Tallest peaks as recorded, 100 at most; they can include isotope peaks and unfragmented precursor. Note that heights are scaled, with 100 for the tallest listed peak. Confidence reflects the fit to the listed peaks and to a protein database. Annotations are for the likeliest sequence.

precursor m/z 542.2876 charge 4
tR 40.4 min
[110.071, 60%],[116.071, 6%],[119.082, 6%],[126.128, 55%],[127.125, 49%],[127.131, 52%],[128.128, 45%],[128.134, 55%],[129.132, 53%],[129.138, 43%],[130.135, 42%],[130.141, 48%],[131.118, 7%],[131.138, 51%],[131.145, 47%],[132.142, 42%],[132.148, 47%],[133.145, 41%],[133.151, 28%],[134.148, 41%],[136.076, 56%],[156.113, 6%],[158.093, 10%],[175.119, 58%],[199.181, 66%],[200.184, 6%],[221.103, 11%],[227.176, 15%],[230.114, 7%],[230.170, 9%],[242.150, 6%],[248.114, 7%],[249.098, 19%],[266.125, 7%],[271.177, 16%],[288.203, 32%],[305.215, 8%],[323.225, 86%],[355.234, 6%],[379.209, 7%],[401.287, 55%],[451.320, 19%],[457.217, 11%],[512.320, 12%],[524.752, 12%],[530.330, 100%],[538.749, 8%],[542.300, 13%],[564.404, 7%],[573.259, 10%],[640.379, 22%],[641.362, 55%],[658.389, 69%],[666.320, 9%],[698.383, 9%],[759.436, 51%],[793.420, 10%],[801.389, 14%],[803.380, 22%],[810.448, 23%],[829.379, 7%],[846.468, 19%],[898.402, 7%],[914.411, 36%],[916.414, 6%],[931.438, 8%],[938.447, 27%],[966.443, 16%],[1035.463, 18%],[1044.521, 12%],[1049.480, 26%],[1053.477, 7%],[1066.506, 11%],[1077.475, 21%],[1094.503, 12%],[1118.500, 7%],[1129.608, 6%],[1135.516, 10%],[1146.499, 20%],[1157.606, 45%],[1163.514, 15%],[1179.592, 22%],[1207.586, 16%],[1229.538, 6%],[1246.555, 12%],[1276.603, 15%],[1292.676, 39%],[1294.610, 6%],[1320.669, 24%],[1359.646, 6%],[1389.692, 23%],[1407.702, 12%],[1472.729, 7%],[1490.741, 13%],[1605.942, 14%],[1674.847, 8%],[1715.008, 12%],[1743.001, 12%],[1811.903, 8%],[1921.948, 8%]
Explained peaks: 175.119 -> y1+, 288.203 -> y2+, 401.287 -> y3+, 530.330 -> y4+, 658.389 -> y5+, 759.436 -> y6+, 846.468 -> y7+, 1157.606 -> b7+, 1320.669 -> b8+, 1407.702 -> b9+, 158.093 -> y1-NH3+, 271.177 -> y2-NH3+, 512.320 -> y4-H2O+, 640.379 -> y5-H2O+, 641.362 -> y5-NH3+, 1389.692 -> b9-H2O+, 1490.741 -> b10-H2O+, 1129.608 -> a7+, 1292.676 -> a8+, 199.181 -> internal-LL-CO, 227.176 -> internal-LL, 230.114 -> internal-TQ, 242.150 -> internal-IQ, 266.125 -> internal-QH, 379.209 -> internal-IQH, 110.071 -> imm. H, 136.076 -> imm. Y, 305.215 -> whole tag, 126.128 -> reporter ion, 127.125 -> reporter ion, 127.131 -> reporter ion, 128.128 -> reporter ion, 128.134 -> reporter ion, 129.132 -> reporter ion, 129.138 -> reporter ion, 130.135 -> reporter ion, 130.141 -> reporter ion, 131.138 -> reporter ion, 131.145 -> reporter ion, 132.142 -> reporter ion, 132.148 -> reporter ion, 133.145 -> reporter ion, 133.151 -> reporter ion, 134.148 -> reporter ion, 200.184 -> internal-LL-CO isotope
Putative peptide: (tmtpro)-IIQHC(cam)SNYSTQELLR
Confidence: 0.99
Close rivals: none
Formula: C87[13C]7H153N25[15N]2O29S
Error: -0.5 ppm
Bonds covered: 8 of 14
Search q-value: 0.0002

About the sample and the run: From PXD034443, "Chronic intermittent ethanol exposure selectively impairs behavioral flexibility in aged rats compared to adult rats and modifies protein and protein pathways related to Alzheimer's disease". Derived from Rattus norvegicus. Conditions of this sample: material: hippocampus; time: young adult (8 weeks old at start); tmt mix: ethanol gavage and water gavage rats; fraction: 6. Protease: trypsin. MS used: Q Exactive HF.